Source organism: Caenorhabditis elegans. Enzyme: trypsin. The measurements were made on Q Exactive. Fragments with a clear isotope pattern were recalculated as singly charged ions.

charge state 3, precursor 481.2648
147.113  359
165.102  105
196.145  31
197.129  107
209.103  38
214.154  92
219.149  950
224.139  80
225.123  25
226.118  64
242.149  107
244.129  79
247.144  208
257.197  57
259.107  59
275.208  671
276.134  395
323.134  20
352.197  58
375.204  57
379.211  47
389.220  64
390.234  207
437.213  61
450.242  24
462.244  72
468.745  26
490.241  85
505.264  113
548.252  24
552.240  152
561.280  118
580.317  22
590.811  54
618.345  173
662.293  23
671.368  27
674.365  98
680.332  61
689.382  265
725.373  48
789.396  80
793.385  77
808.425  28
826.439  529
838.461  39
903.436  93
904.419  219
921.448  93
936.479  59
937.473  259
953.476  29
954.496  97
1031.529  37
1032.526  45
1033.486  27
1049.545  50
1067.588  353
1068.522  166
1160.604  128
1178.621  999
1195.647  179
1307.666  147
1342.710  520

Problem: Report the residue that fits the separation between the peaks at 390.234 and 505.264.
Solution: The residue mass of aspartate (D) is 115.027, which matches the gap of 115.030.

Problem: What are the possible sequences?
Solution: {"VFQLQHAIDDKK": "very strong"}

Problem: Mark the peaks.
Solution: [(147.113, "y1+"), (275.208, "y2+"), (390.234, "y3+"), (505.264, "y4+"), (618.345, "y5+"), (689.382, "y6+"), (826.439, "y7+"), (954.496, "y8+"), (1067.588, "y9+"), (1195.647, "y10+"), (1342.710, "y11+"), (247.144, "b2+"), (375.204, "b3+"), (257.197, "y2-H2O+"), (244.129, "y4-H2O++"), (671.368, "y6-H2O+"), (808.425, "y7-H2O+"), (936.479, "y8-H2O+"), (937.473, "y8-NH3+"), (468.745, "y8-H2O++"), (1178.621, "y10-NH3+"), (219.149, "a2+"), (209.103, "int(HA)"), (214.154, "int(QL-CO)"), (242.149, "int(QL)"), (276.134, "int(FQ)"), (379.211, "int(LQH)"), (389.220, "int(FQL)"), (437.213, "int(HAID)"), (450.242, "int(LQHA)")]

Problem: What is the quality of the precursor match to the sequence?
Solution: The m/z calculates to 481.2648, so the error is 0.0 ppm.

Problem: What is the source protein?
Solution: Nuclear anchorage protein 1 (anc-1, Q9N4M4), residues 3344 to 3355.